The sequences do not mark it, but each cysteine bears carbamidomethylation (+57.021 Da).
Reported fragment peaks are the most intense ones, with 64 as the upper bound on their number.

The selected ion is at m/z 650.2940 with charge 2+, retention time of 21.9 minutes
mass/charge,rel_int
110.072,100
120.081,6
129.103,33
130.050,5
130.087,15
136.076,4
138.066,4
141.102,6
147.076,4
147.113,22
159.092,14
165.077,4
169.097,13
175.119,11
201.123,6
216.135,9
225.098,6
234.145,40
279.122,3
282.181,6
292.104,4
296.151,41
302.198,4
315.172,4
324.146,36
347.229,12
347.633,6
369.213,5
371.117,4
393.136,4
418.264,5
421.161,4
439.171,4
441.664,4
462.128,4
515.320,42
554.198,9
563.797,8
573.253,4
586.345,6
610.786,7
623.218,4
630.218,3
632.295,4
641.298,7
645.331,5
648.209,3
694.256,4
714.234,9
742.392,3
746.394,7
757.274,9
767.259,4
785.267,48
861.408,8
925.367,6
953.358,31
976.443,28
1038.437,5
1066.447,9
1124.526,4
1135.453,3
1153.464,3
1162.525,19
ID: HWDDCAPALSK, probability 99%
Calculated mass: 1298.5714 Da; Error: +1.6 ppm; Matched intensity: 84%; Bonds covered: 10 of 10; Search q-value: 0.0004
What each peak is: y1 (147.11), y2 (234.15), y3 (347.23), y4 (418.26), y5 (515.32), y6 (586.35), y7 (746.39), y8 (861.41), y9 (976.44), y10 (1162.53), b2 (324.15), b3 (439.17), b4 (554.20), b5 (714.23), b6 (785.27), b6(2+) (393.14), b7(2+) (441.66), b8 (953.36), b9 (1066.45), b10 (1153.46), y1-H2O (129.10), y1-NH3 (130.09), y2-H2O (216.14), y10-NH3(2+) (573.25), b3-H2O (421.16), b6-H2O (767.26), b10-H2O (1135.45), a2 (296.15), a6 (757.27), a8 (925.37), precursor-H2O(2+) (641.30), internal-AP-CO (141.10), internal-AP (169.10), internal-LS (201.12), internal-PAL (282.18), internal-PALS (369.21), internal-DDCA (462.13), imm(H) (110.07), imm(W) (159.09)

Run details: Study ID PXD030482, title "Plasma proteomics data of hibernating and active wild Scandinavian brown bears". Origin (species): Ursus arctos arctos. Recorded for this sample: material: blood plasma (EDTA); extract: 50K MWCO filter permeate. Proteins were proteolysed with trypsin. Instrument = Q Exactive HF; fragmentation = HCD.